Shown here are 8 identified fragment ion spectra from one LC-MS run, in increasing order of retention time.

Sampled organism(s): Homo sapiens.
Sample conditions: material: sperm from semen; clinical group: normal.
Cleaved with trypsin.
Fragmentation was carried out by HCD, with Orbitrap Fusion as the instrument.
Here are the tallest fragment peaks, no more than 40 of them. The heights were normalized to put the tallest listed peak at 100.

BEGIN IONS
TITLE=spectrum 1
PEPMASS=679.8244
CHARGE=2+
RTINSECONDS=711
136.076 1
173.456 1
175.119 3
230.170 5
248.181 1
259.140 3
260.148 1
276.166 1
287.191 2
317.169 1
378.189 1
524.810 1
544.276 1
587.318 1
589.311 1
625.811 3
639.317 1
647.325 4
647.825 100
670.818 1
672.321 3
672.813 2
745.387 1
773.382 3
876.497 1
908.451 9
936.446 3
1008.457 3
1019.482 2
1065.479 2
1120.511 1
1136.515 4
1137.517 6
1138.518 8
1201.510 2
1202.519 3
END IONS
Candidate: (tmt)-GPC(cam)QTYM(ox)TR
Certainty: very likely, 90%
From protein: Kunitz-type protease inhibitor 3 (SPINT3, P49223)
Ion assignments: 136.076 immonium Y, 175.119 y1+, 230.170 tag ion, 259.140 y2-NH3+, 276.166 y2+, 287.191 b1+, 544.276 b3+, 647.825 parent-CH4SO++, 670.818 parent-H2O++, 745.387 a5+, 773.382 b5+, 908.451 a6+, 936.446 b6+, 1008.457 y8-CH4SO+, 1019.482 b7-CH4SO+, 1065.479 b7-H2O+

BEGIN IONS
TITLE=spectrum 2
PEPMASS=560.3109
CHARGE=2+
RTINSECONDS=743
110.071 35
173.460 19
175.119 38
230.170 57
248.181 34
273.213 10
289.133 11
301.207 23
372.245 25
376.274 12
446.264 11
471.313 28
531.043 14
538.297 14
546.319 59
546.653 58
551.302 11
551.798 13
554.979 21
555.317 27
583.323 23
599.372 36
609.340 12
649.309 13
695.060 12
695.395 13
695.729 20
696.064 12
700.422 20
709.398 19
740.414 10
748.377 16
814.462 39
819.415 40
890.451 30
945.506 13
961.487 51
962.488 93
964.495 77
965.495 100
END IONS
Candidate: (tmt)-AAVQTNMR
Certainty: near certain, 99%
From protein: Ubiquitin-associated domain-containing protein 1 (UBAC1, Q9BSL1)
Ion assignments: 175.119 y1+, 230.170 tag ion, 273.213 a1+, 289.133 y2-NH3+, 301.207 b1+, 372.245 b2+, 471.313 b3+, 551.302 parent-H2O++, 551.798 parent-NH3++, 599.372 b4+, 649.309 y5+, 700.422 b5+, 748.377 y6+, 814.462 b6+, 819.415 y7+, 945.506 b7+

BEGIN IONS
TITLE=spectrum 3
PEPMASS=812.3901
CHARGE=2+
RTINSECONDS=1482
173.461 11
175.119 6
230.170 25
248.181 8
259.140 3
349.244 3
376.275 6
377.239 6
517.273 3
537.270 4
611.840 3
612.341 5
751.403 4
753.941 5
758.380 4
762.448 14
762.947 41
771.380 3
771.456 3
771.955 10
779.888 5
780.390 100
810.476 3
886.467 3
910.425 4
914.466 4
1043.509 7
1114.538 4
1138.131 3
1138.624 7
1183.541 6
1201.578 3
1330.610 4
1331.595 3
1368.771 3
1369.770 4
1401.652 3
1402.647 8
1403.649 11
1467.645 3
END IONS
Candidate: (tmt)-FC(cam)LTYEASM(ox)TR
Certainty: very likely, 90%
Ion assignments: 175.119 y1+, 230.170 tag ion, 259.140 y2-NH3+, 349.244 a1+, 377.239 b1+, 517.273 y5-CH4SO+, 537.270 b2+, 751.403 b4+, 780.390 parent-CH4SO++, 886.467 a5+, 910.425 y8-CH4SO+, 914.466 b5+, 1043.509 b6+, 1114.538 b7+, 1183.541 y10-CH4SO+, 1201.578 b8+, 1330.610 b9-H2O+

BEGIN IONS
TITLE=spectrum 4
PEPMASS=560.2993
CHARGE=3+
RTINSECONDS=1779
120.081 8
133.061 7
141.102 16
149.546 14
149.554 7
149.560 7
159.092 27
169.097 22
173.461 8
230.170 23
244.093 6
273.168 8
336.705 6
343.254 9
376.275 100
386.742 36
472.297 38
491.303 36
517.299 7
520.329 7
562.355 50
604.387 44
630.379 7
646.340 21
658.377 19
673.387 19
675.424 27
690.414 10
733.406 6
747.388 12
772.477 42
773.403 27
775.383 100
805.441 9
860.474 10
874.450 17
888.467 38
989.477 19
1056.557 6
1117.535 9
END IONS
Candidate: (tmt)-IEWDTDQWK(tmt)
Certainty: near certain, 99%
Ion assignments: 159.092 immonium W, 230.170 tag ion, 244.093 internal DQ, 273.168 y2-NH3++, 343.254 b1+, 376.275 y1+, 472.297 b2+, 562.355 y2+, 630.379 a3+, 658.377 b3+, 673.387 y3-NH3+, 690.414 y3+, 773.403 b4+, 805.441 y4+, 874.450 b5+, 989.477 b6+, 1117.535 b7+

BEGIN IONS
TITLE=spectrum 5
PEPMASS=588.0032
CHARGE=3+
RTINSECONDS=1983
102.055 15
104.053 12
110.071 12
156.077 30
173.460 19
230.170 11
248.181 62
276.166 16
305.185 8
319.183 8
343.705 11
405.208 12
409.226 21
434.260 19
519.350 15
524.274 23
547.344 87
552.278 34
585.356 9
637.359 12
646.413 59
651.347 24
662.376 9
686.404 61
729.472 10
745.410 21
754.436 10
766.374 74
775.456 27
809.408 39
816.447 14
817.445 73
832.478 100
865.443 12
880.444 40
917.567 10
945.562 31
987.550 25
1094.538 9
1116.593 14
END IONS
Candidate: (tmt)-VC(cam)QLSLGGYPLAVR
Certainty: very likely, 85%
Lower-ranked matches: anything else - long shot, 15%
From protein: Uridylate-specific endoribonuclease (ENDOU, P21128)
Ion assignments: 230.170 tag ion, 637.359 y12++, 775.456 y7+, 817.445 b5+, 832.478 y8+, 945.562 y9+, 987.550 b7+

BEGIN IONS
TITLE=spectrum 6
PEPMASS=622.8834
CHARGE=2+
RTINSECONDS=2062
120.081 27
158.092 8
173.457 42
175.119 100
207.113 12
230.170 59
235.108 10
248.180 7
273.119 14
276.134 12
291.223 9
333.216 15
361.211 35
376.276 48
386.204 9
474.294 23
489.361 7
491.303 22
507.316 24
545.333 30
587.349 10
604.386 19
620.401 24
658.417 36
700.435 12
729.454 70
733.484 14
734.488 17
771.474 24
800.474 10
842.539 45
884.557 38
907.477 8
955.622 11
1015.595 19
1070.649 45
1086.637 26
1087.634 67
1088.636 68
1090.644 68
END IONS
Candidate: (tmt)-MLALALLDR
Certainty: near certain, 99%
From protein: Nuclear pore complex protein Nup205 (NUP205, Q92621)
Ion assignments: 158.092 y1-NH3+, 175.119 y1+, 230.170 tag ion, 273.119 y2-NH3+, 333.216 a1+, 361.211 b1+, 386.204 y3-NH3+, 474.294 b2+, 545.333 b3+, 587.349 y5+, 658.417 b4+, 700.435 y6+, 729.454 b5+, 771.474 y7+, 842.539 b6+, 884.557 y8+, 955.622 b7+, 1070.649 b8+

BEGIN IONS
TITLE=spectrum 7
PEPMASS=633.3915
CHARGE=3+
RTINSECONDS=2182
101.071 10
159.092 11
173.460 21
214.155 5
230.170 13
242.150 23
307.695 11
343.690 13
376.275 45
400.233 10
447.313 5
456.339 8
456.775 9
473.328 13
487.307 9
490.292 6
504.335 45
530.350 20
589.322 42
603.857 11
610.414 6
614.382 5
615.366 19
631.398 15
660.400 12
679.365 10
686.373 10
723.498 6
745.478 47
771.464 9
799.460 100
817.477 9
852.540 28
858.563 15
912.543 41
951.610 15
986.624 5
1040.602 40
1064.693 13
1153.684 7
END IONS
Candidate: (tmt)-VMEPILQILQQK(tmt)
Certainty: near certain, 99%
From protein: Phosphatidylinositol 4-kinase alpha (PI4KA, P42356)
Ion assignments: 101.071 immonium Q, 214.155 internal LQ-CO, 230.170 tag ion, 242.150 internal LQ, 376.275 y1+, 487.307 y2-NH3+, 504.335 y2+, 589.322 b3+, 614.382 y3-H2O+, 615.366 y3-NH3+, 686.373 b4+, 745.478 y4+, 771.464 a5+, 799.460 b5+, 858.563 y5+, 912.543 b6+, 986.624 y6+, 1040.602 b7+, 1153.684 b8+

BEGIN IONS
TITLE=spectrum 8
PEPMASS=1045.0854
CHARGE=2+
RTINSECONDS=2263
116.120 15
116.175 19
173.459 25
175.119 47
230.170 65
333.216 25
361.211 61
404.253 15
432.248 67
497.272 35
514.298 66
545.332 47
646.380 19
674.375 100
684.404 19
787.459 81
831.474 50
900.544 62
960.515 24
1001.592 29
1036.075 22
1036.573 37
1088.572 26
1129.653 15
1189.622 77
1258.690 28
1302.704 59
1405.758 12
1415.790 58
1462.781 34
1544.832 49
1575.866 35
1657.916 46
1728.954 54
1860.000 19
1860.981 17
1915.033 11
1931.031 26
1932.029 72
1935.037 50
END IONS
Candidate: (tmt)-MALELLTQEFGIPIER
Certainty: near certain, 99%
From protein: Alanine--tRNA ligase, cytoplasmic (AARS1, P49588)
Ion assignments: 175.119 y1+, 230.170 tag ion, 333.216 a1+, 361.211 b1+, 404.253 a2+, 432.248 b2+, 497.272 y4-NH3+, 514.298 y4+, 545.332 b3+, 646.380 a4+, 674.375 b4+, 684.404 y6+, 787.459 b5+, 831.474 y7+, 900.544 b6+, 960.515 y8+, 1001.592 b7+, 1036.075 parent-H2O++, 1036.573 parent-NH3++, 1088.572 y9+, 1129.653 b8+, 1189.622 y10+, 1258.690 b9+, 1302.704 y11+, 1405.758 b10+, 1415.790 y12+, 1462.781 b11+, 1544.832 y13+, 1575.866 b12+, 1657.916 y14+, 1728.954 y15+, 1915.033 b15+